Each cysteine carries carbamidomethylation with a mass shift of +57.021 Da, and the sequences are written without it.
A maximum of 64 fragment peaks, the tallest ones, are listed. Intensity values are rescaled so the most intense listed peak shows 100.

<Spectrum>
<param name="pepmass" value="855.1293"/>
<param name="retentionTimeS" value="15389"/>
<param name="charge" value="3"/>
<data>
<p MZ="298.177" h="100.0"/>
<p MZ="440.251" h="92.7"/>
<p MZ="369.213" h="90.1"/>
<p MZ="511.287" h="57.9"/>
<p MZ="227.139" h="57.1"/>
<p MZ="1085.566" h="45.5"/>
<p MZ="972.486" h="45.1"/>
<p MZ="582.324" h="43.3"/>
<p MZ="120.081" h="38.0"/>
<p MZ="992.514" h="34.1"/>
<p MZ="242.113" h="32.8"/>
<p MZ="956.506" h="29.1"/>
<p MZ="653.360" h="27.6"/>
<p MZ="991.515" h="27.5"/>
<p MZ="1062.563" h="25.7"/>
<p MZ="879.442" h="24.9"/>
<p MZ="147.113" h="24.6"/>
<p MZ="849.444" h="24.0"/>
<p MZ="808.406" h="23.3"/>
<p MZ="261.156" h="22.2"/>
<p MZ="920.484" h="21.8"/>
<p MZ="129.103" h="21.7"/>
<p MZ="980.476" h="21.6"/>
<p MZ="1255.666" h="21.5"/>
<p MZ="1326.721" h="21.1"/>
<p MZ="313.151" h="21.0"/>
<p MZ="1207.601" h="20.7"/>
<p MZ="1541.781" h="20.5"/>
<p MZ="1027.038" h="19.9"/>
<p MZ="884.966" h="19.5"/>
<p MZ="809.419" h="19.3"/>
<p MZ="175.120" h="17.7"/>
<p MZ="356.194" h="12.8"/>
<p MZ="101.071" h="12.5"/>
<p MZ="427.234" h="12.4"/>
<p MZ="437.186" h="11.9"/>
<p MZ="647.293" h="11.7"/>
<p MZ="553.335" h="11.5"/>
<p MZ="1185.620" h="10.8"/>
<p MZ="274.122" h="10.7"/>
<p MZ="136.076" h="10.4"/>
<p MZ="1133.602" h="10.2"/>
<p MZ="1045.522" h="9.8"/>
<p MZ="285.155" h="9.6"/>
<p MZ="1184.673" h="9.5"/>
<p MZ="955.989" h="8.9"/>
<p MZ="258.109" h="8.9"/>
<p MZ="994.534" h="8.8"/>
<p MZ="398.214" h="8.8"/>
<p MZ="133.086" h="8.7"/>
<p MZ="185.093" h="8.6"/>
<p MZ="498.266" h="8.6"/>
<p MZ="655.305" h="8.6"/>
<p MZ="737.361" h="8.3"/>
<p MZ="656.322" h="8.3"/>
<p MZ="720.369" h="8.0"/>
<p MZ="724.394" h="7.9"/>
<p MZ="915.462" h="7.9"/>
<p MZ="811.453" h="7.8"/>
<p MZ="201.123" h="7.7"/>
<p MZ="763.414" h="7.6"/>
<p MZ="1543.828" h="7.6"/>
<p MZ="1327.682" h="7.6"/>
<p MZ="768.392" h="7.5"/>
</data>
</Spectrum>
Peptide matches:
#1 [+42.0106]-ALAAAAAAAAAGVSQAAVLGFLQEHGGK (confidence 99%)
Chemical formula: C113H183N33O35 | Theoretical neutral mass: 2562.3554 Da | Error: +4.1 ppm | Bond coverage: 21 of 27 | From protein: Ankyrin repeat domain-containing protein SOWAHA (SOWAHA, Q2M3V2) | Residues: 2-29 | Precursor neutral mass: 2562.366 Da | Order taken from the database: A1-L2, G12-V13, S14-Q15, A17-V18, Q23-E24
Fragment assignments: 101.071 imm Q, 120.081 imm F, 129.103 y1-H2O, 147.113 y1, 227.139 b2, 258.109 internal QE, 261.156 y3, 285.155 internal AAAA, 298.177 b3, 369.213 b4, 398.214 y4, 440.251 b5, 511.287 b6, 582.324 b7, 653.360 b8, 655.305 y6, 724.394 b9, 768.392 y7, 849.444 y17++, 884.966 y18++, 915.462 y8, 920.484 y19++, 955.989 y20++, 972.486 y9, 991.515 y21++, 1027.038 y22++, 1062.563 y23++, 1085.566 y10, 1133.602 y25++, 1255.666 y12, 1326.721 y13, 1541.781 y15

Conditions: The sample comes from Homo sapiens. Protease used: trypsin. Fragmentation method: HCD.